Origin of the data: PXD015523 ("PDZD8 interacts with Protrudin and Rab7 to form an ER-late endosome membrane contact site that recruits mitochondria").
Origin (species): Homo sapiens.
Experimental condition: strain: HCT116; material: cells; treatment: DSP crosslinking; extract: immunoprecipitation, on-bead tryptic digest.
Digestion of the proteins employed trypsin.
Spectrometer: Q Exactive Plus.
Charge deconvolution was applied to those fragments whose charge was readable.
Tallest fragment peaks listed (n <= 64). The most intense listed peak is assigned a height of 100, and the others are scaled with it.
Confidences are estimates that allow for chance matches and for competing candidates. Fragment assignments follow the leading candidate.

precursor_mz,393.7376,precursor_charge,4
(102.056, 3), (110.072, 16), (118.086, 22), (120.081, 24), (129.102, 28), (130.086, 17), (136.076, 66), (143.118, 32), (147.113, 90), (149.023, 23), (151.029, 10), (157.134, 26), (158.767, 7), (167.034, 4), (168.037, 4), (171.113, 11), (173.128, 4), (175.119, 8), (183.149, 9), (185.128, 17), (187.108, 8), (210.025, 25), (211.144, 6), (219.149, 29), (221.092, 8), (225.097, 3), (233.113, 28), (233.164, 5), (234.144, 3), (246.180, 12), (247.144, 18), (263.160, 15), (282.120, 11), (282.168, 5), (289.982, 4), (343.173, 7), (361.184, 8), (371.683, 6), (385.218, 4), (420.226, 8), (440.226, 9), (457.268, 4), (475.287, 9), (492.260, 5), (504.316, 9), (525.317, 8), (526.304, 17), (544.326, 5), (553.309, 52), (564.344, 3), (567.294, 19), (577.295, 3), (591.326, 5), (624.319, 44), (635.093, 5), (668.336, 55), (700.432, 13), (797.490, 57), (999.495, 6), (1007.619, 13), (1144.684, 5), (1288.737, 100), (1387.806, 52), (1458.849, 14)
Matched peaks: 110.072 -> imm H; 129.102 -> y1-H2O; 130.086 -> y1-NH3; 147.113 -> y1; 157.134 -> a2; 185.128 -> b2; 234.144 -> y2; 282.120 -> GSH internal; 475.287 -> y4; 504.316 -> y9^2; 700.432 -> y6; 797.490 -> y7; 1007.619 -> y9; 1144.684 -> y10; 1288.737 -> y12; 1387.806 -> y13; 1458.849 -> y14
Interpretation: LAVGSHPLPPKIQSK (secure, 99%)
Modified residues: none
Cleavages seen: 10 of 14
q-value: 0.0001
Protein: PDZ domain-containing protein 8 (PDZD8, Q8NEN9)
Location: 545-559
Taxon: Homo sapiens